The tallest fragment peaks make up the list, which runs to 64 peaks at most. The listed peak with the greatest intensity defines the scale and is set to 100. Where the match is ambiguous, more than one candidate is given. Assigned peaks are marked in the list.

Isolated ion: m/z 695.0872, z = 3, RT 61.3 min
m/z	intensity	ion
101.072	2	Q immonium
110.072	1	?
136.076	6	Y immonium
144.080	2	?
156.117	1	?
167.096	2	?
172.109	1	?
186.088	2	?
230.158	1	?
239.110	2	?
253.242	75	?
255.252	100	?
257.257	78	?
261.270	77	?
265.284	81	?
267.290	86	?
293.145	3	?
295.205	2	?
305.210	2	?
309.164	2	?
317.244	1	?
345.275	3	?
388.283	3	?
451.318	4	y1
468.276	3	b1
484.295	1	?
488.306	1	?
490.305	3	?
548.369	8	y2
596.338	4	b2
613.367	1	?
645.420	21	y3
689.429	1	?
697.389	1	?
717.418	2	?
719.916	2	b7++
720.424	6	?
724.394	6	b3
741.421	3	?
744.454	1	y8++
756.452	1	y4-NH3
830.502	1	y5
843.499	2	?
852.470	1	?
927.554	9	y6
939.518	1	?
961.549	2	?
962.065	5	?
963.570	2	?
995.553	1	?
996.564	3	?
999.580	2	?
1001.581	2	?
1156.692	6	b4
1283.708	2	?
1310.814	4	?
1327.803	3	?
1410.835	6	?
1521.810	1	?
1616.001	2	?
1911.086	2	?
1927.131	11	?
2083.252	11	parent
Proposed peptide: [+304.2071]-YQQK[+304.2071]PGQPPK[+304.2071] (confidence 90%)
Mods: a TMTpro tag on the N-terminus, a TMTpro tag on K4 and a TMTpro tag on K10
Calculated monoisotopic mass: 2082.2407 Da
Error: -0.5 ppm
Explained intensity: 12%
Peptide ends: one end was not made by the enzyme

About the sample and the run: The sample material stems from Cricetulus griseus. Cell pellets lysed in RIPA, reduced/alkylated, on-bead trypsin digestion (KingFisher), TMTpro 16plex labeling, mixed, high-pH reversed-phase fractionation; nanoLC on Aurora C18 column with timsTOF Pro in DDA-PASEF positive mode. Conditions of this sample: run type: fraction series; strain: CHO-K1 GS; material: cells; extract: tryptic peptides, high pH reversed-phase fraction; fraction: fraction 4. The protease here was trypsin. Note that the instrument was timsTOF Pro.